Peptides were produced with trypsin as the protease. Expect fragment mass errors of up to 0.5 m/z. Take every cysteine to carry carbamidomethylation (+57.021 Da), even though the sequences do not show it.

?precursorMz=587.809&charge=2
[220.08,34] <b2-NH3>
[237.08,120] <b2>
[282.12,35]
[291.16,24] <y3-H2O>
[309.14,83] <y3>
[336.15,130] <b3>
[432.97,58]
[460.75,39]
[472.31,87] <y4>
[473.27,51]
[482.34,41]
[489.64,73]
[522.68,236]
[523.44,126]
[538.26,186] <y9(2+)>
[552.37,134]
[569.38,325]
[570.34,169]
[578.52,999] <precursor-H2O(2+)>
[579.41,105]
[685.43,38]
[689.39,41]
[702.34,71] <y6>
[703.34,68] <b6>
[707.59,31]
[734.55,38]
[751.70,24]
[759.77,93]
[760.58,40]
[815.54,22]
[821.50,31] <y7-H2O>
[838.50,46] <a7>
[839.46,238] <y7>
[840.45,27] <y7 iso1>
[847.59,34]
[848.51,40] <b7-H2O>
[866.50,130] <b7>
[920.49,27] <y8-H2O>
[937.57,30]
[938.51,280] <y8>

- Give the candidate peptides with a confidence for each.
  VHVHTEYPGK[Label:13C(6)15N(2)] (confidence 0.99)